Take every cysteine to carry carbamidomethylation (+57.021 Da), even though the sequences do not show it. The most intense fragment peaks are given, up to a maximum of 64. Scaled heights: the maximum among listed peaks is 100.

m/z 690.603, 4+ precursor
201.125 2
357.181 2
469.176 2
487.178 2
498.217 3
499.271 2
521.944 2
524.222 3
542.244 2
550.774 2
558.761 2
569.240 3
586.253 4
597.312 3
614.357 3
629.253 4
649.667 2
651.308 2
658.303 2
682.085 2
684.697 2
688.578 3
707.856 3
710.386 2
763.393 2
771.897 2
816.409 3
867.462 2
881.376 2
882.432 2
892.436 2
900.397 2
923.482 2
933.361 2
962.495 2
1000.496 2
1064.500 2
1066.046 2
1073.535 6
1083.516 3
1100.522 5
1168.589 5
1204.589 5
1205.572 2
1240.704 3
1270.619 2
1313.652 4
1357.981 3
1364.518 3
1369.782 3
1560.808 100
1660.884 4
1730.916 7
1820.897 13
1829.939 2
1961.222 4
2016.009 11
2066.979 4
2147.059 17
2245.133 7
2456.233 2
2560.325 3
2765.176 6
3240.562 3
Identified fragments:
y13: 1560.808
y15: 1730.916
y19^2: 1073.535
y20: 2245.133
b2: 201.125
b6: 614.357
b11: 1100.522
y13-H2O^2: 771.897
y18-NH3^2: 1000.496
b11-NH3: 1083.516
Likeliest peptide: SLLSNVEGDNAVPMQHNNRPTQPLK
Match confidence: fairly confident, 90%
PTMs: none | Elemental formula: C116H191N37O39S | Theoretical neutral mass: 2758.3821 Da | Backbone bonds with an ion: 6 of 24 | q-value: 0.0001 | Protein: Carbonic anhydrase 1 (CA1, P00915) | Location: 229-253 | Residues whose order the peaks leave open: S1-L2, L3-N5, E7-N10, P13-K25

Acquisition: Species of origin: Homo sapiens. The digesting enzyme was trypsin. These spectra were measured on maXis.